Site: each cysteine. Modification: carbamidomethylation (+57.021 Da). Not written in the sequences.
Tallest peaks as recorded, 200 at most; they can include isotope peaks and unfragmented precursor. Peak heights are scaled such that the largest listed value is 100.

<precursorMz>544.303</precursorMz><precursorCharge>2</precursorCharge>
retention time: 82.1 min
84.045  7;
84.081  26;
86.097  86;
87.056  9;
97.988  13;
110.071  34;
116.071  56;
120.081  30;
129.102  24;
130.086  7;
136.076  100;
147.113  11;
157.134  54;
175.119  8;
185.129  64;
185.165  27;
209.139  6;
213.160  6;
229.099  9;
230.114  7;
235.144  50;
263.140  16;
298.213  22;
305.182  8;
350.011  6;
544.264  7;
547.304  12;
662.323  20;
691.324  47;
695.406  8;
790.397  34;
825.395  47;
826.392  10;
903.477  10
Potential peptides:
- ALLVGDVDSAK [0.99]
Molecular formula: C47H82N12O17; Calculated monoisotopic mass: 1086.5921 Da; Explained intensity: 45%; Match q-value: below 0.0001; Protein: NADAR domain-containing protein (C08E8.4, G5EFJ3)
Annotation: 84.081 -> immonium K-NH3; 86.097 -> immonium L/I; 129.102 -> y1-H2O; 130.086 -> y1-NH3; 147.113 -> y1; 157.134 -> a2; 185.129 -> b2; 298.213 -> b3; 305.182 -> y3; 691.324 -> y7; 790.397 -> y8; 903.477 -> y9

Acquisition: Organism(s): Caenorhabditis elegans. Young adult worms sonicated in PTS buffer; biotinylated proteins enriched on streptavidin agarose; reduced, alkylated, trypsin digested, detergent removed, C18 desalted. Recorded for this sample: material: whole animals, neuronal proteins labelled by TurboID; genotype: pan-neuronal pkc-1(A160E) gain of function; pan-neuronal TurboID; time: young adult; extract: streptavidin-enriched proteins, total peptides. The proteins underwent trypsin digestion. Instrument = Q Exactive HF; fragmentation = HCD.